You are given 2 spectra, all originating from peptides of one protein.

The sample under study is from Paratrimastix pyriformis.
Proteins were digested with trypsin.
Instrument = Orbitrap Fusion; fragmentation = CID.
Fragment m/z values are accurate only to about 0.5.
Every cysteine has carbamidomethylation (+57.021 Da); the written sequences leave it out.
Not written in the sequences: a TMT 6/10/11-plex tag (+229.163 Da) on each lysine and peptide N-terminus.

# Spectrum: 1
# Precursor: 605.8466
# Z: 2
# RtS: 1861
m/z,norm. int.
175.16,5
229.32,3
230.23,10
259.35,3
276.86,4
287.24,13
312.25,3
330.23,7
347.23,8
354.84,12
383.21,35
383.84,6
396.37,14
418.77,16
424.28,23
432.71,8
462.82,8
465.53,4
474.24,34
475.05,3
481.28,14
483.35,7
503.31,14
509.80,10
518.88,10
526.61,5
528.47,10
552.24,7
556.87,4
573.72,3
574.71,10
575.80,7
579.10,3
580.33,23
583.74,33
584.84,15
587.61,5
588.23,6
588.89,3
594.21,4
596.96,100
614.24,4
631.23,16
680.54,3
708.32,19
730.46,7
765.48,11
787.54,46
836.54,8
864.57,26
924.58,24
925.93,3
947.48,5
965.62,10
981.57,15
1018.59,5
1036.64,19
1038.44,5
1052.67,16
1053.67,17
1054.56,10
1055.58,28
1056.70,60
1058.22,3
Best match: GHGVQGVTAR
P(correct): 99%
Fragment annotation: y1 = 175.16 | y3 = 347.23 | y5 = 503.31 | y7 = 730.46 | y8 = 787.54 | y9 = 924.58 | y9^2 = 462.82 | b1 = 287.24 | b2 = 424.28 | b3 = 481.28 | b4 = 580.33 | b5 = 708.32 | b5^2 = 354.84 | b6 = 765.48 | b6^2 = 383.21 | b7 = 864.57 | b8 = 965.62 | b9 = 1036.64 | b9^2 = 518.88 | y3-NH3 = 330.23 | b8-H2O = 947.48 | b9-H2O = 1018.59 | a1 = 259.35 | a2 = 396.37 | a5 = 680.54 | a7 = 836.54 | precursor-H2O^2 = 596.96

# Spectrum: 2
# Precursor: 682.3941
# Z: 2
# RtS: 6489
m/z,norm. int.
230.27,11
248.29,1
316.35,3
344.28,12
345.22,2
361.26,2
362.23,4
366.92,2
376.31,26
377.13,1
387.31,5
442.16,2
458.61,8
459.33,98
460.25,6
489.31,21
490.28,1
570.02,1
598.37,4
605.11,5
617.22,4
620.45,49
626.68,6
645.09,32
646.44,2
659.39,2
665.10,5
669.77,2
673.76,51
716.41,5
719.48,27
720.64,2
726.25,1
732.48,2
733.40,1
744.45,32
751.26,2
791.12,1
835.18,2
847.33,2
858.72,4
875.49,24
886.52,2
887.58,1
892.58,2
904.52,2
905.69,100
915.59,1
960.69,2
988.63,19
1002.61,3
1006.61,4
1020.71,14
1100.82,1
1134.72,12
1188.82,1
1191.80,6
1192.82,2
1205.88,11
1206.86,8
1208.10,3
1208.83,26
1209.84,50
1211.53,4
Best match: NDWVMLK
P(correct): 99%
Fragment annotation: y1 = 376.31 | y2 = 489.31 | y3 = 620.45 | y4 = 719.48 | y5 = 905.69 | y6 = 1020.71 | b1 = 344.28 | b2 = 459.33 | b4 = 744.45 | b5 = 875.49 | b6 = 988.63 | y6-H2O = 1002.61 | b2-NH3 = 442.16 | a1 = 316.35 | a4 = 716.41 | precursor-H2O^2 = 673.76 | y1+i = 377.13 | b2+i = 460.25 | y2+i = 490.28 | y4+i = 720.64

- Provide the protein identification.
  60S ribosomal protein L3 (PAPYR_9099, A0ABQ8UBZ4).

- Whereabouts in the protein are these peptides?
  GHGVQGVTAR (218-227), NDWVMLK (315-321).

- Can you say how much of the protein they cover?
  17 of the 390 residues, or 4%.